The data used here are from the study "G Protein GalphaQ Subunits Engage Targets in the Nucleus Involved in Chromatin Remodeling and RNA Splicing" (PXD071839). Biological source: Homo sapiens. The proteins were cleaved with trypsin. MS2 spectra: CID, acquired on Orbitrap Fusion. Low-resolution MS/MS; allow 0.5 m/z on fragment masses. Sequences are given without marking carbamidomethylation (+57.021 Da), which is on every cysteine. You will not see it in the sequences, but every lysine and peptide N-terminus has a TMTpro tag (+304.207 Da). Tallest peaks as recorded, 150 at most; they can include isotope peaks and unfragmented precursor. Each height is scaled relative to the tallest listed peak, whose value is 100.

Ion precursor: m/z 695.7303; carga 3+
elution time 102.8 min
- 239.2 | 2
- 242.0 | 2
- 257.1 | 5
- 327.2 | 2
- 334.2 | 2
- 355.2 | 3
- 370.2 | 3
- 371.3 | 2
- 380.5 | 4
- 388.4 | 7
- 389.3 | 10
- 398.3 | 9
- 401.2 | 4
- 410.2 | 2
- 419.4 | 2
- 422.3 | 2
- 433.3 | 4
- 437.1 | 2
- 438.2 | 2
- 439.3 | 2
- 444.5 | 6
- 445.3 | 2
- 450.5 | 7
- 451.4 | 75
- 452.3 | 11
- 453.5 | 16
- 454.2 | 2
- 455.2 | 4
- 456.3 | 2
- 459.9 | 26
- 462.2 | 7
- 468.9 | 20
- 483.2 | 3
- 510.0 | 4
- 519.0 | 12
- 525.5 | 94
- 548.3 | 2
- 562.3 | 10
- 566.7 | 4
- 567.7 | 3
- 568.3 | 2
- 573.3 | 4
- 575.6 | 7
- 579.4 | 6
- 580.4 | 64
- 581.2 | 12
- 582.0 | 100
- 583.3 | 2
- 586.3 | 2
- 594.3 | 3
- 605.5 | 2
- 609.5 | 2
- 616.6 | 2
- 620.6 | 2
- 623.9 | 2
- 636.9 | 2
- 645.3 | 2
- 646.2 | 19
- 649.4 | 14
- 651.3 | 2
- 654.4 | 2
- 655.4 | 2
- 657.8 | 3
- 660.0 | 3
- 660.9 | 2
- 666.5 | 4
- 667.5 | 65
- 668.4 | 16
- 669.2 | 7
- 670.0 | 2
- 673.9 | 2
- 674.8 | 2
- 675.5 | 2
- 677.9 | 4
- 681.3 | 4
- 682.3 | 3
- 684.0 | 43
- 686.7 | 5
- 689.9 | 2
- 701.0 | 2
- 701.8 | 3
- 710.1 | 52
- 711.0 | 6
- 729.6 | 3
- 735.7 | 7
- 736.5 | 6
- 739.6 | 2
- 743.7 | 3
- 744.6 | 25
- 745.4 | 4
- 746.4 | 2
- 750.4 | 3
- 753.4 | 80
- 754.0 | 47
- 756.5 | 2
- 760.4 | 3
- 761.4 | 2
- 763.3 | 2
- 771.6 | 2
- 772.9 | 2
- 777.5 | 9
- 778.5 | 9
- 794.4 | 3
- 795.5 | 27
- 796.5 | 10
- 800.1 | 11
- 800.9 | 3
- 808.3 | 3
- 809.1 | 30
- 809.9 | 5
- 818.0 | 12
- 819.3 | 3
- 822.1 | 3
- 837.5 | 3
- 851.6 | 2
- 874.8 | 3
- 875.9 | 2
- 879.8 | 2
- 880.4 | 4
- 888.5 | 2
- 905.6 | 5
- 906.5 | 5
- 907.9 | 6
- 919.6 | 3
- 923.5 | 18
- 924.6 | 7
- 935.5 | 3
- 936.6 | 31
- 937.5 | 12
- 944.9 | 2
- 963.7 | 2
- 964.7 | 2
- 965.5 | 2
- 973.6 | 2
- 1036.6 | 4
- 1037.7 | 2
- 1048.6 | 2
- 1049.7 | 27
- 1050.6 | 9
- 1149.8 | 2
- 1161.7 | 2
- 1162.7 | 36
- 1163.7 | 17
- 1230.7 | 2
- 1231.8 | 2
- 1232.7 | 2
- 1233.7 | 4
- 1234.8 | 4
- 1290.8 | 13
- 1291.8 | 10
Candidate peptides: {"QESTSVLLQQSEK": "near certain"}
Elemental formula: C77[13C]14H155N19[15N]4O31
Mass error: +3.8 ppm
Intensity explained: 69%
Bonds covered: 12 of 12
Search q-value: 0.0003
Source protein: Desmoglein-2 (DSG2, Q14126)
Residues: 549-561
Observed mass: 2084.169 Da
Fragment assignments:
398.3,y4++
433.3,b1
451.4,y1
452.3,y1 13C
459.9,b6-H2O++
468.9,b6++
519.0,y6++
525.5,b7++
562.3,b2
580.4,y2
581.2,y2 13C
582.0,b8++
646.2,b9++
649.4,b3
667.5,y3
710.1,b10++
744.6,b11-H2O++
750.4,b4
753.4,b11++
777.5,y4-H2O
778.5,y4-NH3
795.5,y4
796.5,y4 13C
809.1,b12-H2O++
818.0,b12++ or y12-H2O++
837.5,b5
905.6,y5-H2O
906.5,y5-NH3
923.5,y5
924.6,y5 13C
936.6,b6
937.5,b6 13C
1036.6,y6
1037.7,y6 13C
1049.7,b7
1050.6,b7 13C
1149.8,y7
1162.7,b8
1163.7,b8 13C
1290.8,b9
1291.8,b9 13C